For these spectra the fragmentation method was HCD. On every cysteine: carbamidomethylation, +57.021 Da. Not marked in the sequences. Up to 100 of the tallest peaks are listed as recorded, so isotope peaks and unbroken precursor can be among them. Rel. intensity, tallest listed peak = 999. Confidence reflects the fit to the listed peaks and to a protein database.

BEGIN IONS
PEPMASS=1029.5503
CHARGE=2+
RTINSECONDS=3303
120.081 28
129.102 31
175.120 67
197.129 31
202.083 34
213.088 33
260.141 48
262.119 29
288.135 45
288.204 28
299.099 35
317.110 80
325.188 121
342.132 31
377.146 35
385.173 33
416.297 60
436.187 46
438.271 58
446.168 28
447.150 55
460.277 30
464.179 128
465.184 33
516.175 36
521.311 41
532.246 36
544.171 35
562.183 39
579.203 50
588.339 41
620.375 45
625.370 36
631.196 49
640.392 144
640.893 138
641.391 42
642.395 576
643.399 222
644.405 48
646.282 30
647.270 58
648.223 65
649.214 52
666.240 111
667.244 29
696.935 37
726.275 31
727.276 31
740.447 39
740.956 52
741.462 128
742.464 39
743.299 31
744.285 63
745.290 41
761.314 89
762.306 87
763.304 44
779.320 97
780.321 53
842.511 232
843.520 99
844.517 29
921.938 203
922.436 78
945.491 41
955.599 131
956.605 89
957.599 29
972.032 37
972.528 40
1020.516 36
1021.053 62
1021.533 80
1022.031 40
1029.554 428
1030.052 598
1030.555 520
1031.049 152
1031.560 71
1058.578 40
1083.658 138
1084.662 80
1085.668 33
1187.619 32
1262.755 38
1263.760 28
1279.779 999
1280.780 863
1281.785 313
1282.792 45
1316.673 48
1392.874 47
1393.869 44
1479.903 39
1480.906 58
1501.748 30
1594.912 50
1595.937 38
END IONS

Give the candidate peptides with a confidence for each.
DSNFDSLPVQITVPEKIR (0.99)

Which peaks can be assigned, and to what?
120.081 = immonium F; 175.120 = y1; 197.129 = internal PV; 202.083 = internal SN; 262.119 = internal NF; 288.204 = y2; 299.099 = b3-H2O; 317.110 = b3; 325.188 = internal PVQ; 377.146 = internal NFD; 416.297 = y3; 436.187 = a4; 438.271 = internal LPVQ; 446.168 = b4-H2O; 447.150 = b4-NH3; 464.179 = b4; 465.184 = b4 M+1; 562.183 = b5-NH3; 579.203 = b5; 625.370 = y5-NH3; 640.392 = y11 2+; 640.893 = y11 2+ M+1; 641.391 = y11 2+ M+2; 642.395 = y5; 643.399 = y5 M+1; 644.405 = y5 M+2; 648.223 = b6-H2O; 649.214 = b6-NH3; 666.240 = b6; 667.244 = b6 M+1; 696.935 = y12 2+; 740.447 = y13 2+; 741.462 = y6; 742.464 = y6 M+1; 761.314 = b7-H2O; 762.306 = b7-NH3; 763.304 = b7-NH3 M+1; 779.320 = b7; 780.321 = b7 M+1; 842.511 = y7; 843.520 = y7 M+1; 844.517 = y7 M+2; 955.599 = y8; 956.605 = y8 M+1; 972.032 = y17 2+; 972.528 = y17 2+ M+1; 1029.554 = precursor 2+; 1030.052 = precursor 2+ M+1; 1030.555 = precursor 2+ M+2; 1031.049 = precursor 2+ M+3; 1083.658 = y9; 1084.662 = y9 M+1; 1085.668 = y9 M+2; 1262.755 = y11-NH3; 1263.760 = y11-NH3 M+1; 1279.779 = y11; 1280.780 = y11 M+1; 1281.785 = y11 M+2; 1282.792 = y11 M+3; 1392.874 = y12; 1393.869 = y12 M+1; 1479.903 = y13; 1480.906 = y13 M+1; 1594.912 = y14

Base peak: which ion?
That's y11 at m/z 1279.779, in other words the last 11 residues (PVQITVPEKIR), charge 1+.

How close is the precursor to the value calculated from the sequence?
The error is +3.3 ppm, given a calculated m/z of 1029.5469.